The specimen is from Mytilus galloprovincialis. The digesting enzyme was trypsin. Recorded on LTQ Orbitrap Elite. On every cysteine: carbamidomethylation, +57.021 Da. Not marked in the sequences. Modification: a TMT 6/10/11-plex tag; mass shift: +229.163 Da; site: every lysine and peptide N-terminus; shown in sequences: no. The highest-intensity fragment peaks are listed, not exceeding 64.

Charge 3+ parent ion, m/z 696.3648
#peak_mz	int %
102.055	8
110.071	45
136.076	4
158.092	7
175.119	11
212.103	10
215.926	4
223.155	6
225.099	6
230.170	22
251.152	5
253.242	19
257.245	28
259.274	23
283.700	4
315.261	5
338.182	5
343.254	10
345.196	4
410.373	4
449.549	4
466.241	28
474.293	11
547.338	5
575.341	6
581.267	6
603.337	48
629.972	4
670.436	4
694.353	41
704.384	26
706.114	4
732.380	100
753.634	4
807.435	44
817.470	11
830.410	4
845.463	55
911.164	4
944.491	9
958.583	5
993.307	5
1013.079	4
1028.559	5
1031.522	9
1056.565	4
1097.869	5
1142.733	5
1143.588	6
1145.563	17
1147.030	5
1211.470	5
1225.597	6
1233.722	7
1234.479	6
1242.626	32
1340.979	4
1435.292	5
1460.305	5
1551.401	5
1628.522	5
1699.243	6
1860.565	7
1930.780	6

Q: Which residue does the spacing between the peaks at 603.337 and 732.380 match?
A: The gap equals 129.043 and corresponds to glutamate (E), which has a residue mass of 129.043.

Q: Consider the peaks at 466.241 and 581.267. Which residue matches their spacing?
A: The separation is 115.026, consistent with aspartate (D) at residue mass 115.027.

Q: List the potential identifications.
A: LMEEIPNSHILDQYR (99%)

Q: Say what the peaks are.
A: b_4 at 732.380; b_5 at 845.463; b_3 at 603.337; imm H at 110.071; y_6 at 807.435; y_5 at 694.353; y_10 at 1242.626; y_3 at 466.241; a_4 at 704.384; tag ion at 230.170; y_9 at 1145.563; b_2 at 474.293; y_1 at 175.119; a_5 at 817.470; internal-PN at 212.103; b_1 at 343.254; y_7 at 944.491; y_8 at 1031.522; imm E at 102.055; y_1-NH3 at 158.092; internal-HI-CO at 223.155; a_3 at 575.341; internal-SH at 225.099; y_4 at 581.267; y_10-NH3 at 1225.597; b_8 at 1143.588; y_2 at 338.182; a_1 at 315.261; internal-HI at 251.152; a_7 at 1028.559; b_7 at 1056.565; imm Y at 136.076

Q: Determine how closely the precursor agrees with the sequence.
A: The deviation from the calculated m/z of 696.3646 is +0.3 ppm.

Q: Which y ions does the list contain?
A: y1, y2, y3, y4, y5, y6, y7, y8, y9 and y10.